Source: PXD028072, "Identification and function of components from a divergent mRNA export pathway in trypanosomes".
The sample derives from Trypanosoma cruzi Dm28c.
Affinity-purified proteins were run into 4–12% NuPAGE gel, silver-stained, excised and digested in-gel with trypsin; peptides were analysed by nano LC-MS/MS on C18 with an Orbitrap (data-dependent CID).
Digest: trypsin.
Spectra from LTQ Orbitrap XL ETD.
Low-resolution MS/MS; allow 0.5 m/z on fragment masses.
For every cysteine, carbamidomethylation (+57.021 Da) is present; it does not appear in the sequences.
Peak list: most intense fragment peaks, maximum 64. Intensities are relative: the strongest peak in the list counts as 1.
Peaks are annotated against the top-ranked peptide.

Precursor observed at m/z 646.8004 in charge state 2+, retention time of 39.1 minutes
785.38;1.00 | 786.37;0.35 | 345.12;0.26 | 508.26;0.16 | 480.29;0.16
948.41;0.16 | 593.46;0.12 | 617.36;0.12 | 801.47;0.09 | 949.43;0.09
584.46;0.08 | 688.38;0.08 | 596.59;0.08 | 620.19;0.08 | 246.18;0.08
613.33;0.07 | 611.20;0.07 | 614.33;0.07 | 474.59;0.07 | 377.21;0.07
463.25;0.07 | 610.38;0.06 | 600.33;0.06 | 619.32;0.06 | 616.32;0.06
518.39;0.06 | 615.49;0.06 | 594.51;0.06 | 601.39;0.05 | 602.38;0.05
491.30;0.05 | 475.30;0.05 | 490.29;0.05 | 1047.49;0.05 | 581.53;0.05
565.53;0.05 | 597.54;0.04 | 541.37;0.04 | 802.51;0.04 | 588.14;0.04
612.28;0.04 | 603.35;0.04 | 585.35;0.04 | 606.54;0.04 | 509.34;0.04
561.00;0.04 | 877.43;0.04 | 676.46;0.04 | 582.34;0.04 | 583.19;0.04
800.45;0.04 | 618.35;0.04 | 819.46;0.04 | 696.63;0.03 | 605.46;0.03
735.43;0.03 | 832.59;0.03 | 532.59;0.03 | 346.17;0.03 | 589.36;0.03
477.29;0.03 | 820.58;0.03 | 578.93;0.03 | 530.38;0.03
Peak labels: 617.36: y5; 688.38: y6 +A; 785.38: y7 +P; 948.41: y8 +Y; 1047.49: y9 +V; 246.18: b2 +MN; 345.12: b3 +V; 508.26: b4 +Y; 676.46: b6 +PA; 600.33: y5-NH3; 490.29: b4-H2O; 491.30: b4-NH3; 480.29: a4; 509.34: b4 isotope; 618.35: y5 isotope; 786.37: y7 isotope; 949.43: y8 isotope
ID: MNVYPAPDETR - 99%
Molecular formula: C55H85N15O19S
Calculated mass: 1291.5867 Da
Precursor error: -0.3 ppm
Cleavages seen: 5 of 10
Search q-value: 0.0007
Protein match: L-2-hydroxyglutarate dehydrogenase, mitochondrial (TCDM_03536, V5DK53)
Protein's organism: Trypanosoma cruzi
Neutral mass: 1291.586 Da
Order taken from the database: M1-N2, P7-R11